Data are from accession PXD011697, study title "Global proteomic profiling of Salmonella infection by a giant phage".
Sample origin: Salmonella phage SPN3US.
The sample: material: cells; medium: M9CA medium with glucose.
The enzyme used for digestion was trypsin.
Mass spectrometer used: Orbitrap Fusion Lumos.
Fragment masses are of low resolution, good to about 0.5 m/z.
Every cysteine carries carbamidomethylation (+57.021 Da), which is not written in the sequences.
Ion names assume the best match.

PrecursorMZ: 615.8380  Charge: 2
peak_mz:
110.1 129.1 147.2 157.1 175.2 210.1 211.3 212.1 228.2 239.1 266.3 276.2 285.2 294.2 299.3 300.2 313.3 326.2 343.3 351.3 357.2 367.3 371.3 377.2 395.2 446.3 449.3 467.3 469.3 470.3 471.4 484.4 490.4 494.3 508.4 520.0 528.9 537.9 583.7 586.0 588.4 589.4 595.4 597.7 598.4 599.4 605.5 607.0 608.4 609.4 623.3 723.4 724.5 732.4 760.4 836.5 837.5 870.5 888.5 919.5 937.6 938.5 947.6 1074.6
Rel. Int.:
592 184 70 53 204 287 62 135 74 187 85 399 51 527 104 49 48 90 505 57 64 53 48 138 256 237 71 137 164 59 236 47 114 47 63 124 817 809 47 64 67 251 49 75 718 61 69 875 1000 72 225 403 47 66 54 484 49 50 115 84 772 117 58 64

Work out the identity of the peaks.
175.2: y1; 343.3: y3; 471.4: y4; 608.4: y5; 723.4: y6; 836.5: y7; 937.6: y8; 469.3: y8++; 1074.6: y9; 537.9: y9++; 294.2: b3; 395.2: b4; 508.4: b5; 623.3: b6; 760.4: b7; 888.5: b8; 228.2: y2-H2O; 326.2: y3-NH3; 919.5: y8-H2O; 276.2: b3-H2O; 377.2: b4-H2O; 490.4: b5-H2O; 605.5: b6-H2O; 870.5: b8-H2O; 129.1: a2; 266.3: a3; 367.3: a4; 595.4: a6; 732.4: a7; 528.9: b10++ or y9-H2O++; 607.0: precursor-H2O++; 110.1: immonium H; 609.4: y5 M+1; 724.5: y6 M+1; 837.5: y7 M+1; 938.5: y8 M+1

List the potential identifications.
GVHTLDHKPAR
Chance of being right: 0.99

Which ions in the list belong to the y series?
y1, y3, y4, y5, y6, y7, y8 and y9.